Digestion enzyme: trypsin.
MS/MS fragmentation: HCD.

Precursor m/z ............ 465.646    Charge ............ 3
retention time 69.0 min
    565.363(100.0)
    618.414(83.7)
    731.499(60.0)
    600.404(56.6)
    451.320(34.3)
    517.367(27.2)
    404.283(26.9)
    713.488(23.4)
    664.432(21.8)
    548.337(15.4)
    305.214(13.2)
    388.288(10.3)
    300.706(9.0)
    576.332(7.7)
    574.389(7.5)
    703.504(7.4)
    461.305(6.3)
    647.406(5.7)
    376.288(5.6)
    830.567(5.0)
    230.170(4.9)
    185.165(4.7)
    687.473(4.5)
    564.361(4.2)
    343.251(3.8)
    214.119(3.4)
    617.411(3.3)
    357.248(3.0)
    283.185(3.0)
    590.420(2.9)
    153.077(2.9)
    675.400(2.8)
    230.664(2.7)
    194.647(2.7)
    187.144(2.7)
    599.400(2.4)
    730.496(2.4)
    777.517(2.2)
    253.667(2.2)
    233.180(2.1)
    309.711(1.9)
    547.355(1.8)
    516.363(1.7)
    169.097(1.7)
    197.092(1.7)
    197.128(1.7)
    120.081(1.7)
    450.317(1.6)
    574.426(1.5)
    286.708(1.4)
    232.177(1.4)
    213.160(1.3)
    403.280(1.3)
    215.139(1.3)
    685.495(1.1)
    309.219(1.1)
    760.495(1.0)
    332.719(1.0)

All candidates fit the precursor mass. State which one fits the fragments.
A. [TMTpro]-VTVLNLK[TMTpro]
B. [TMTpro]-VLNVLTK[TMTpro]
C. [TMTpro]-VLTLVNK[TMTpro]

C. b and y ions with a match: 2 for A, 3 for B and 11 for C.

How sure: 99%
Assigned peaks: 185.165 = int(LV-CO); 187.144 = int(LT-CO); 197.128 = int(LT-H2O); 213.160 = int(LV); 214.119 = int(VN); 215.139 = int(LT); 283.185 = y2^2; 305.214 = whole tag; 332.719 = y3^2; 376.288 = a1; 404.283 = b1; 451.320 = y1; 517.367 = b2; 547.355 = y2-H2O; 548.337 = y2-NH3; 565.363 = y2; 590.420 = a3; 600.404 = b3-H2O; 618.414 = b3; 647.406 = y3-NH3; 664.432 = y3; 703.504 = a4; 713.488 = b4-H2O; 731.499 = b4; 760.495 = y4-NH3; 777.517 = y4; 830.567 = b5